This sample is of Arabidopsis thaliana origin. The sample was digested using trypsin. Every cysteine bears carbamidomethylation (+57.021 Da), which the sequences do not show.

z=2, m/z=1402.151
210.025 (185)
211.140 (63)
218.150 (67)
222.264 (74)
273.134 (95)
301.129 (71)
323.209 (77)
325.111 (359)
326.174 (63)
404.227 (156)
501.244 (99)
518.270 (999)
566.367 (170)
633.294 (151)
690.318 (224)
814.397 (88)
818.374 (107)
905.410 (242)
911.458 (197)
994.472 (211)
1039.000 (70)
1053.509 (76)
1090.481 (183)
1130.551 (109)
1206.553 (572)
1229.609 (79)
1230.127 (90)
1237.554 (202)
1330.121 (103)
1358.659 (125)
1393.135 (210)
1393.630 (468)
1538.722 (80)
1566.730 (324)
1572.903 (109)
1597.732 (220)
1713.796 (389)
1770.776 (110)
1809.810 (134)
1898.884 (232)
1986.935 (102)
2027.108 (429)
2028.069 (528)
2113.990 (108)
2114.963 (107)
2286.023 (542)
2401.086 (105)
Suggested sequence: SGPYGQTFRPDNFVFGQSGAGN[+0.9840]NWAK
Est. probability: 0.90
Chemical formula: C126H175N35O39
Monoisotopic mass: 2802.2786 Da
Cleavages seen: 12 of 25
Observed mass: 2802.287 Da
Residues whose order the peaks leave open: S1-G2, P3-R9, P10-D11, N12-V14, G16-Q17, G19-A20, A25-K26
Peak annotations:
218.15,y2 +AK
404.23,y3 +W
518.27,y4 +N
633.29,y5 +N[+0.9840]
690.32,y6 +G
818.37,y8 +GA
905.41,y9 +S
1090.48,y11 +GQ
1237.55,y12 +F
1597.73,y15 +NFV
1809.81,y17 +PD
1330.12,y24++
994.47,b9
1206.55,b11 +PD
1566.73,b14 +NFV
1713.80,b15 +F
1898.88,b17 +GQ
2113.99,b20 +SGA
2286.02,b22 +GN[+0.9840]
501.24,y4-NH3
1393.14,prec-H2O++
1393.63,prec-NH3++
273.13,int NW-CO
301.13,int NW